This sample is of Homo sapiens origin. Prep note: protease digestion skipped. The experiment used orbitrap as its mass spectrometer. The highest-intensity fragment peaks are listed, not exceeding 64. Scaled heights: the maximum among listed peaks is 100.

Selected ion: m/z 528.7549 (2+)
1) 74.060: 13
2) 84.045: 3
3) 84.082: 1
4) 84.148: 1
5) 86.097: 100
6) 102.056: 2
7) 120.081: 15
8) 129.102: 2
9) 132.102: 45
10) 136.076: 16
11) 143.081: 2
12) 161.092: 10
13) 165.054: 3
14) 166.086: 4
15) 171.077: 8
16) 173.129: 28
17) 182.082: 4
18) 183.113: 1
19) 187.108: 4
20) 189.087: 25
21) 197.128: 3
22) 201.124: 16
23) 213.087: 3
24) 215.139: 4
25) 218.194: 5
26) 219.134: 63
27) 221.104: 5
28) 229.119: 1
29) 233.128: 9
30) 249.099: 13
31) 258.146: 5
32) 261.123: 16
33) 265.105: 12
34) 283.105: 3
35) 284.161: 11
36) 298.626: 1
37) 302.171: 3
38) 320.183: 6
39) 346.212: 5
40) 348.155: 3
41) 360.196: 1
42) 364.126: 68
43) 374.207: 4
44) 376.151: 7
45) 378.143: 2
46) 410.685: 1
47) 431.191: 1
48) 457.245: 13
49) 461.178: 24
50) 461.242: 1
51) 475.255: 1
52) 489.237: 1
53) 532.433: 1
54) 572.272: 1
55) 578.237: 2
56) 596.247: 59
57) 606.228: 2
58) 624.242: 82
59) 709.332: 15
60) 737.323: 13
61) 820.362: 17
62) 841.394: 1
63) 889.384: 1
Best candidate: (pyro)-QHDPYITSI (very high)
Calculated monoisotopic mass: 1055.4924 Da; Error: +2.7 ppm; Intensity explained: 82%; Bonds covered: 7 of 8; Organism: Homo sapiens
Assigned peaks: y1 132.102 | y2 219.134 | y3 320.183 | b2 249.099 | b3 364.126 | b4 461.178 | b5 624.242 | b6 737.323 | y2-H2O 201.124 | y3-H2O 302.171 | b5-H2O 606.228 | b7-H2O 820.362 | b7-H2O²⁺ 410.685 | a1 84.045 | a2 221.104 | a5 596.247 | a6 709.332 | internal TS-CO 161.092 | internal TS-H2O 171.077 | internal TS 189.087 | internal IT-H2O 197.128 | internal DP 213.087 | internal IT 215.139 | internal PY-CO 233.128 | internal PY 261.123 | internal PYI 374.207 | internal DPY 376.151 | internal PYIT 475.255 | internal DPYI 489.237 | immonium T 74.060 | immonium L/I 86.097 | immonium Y 136.076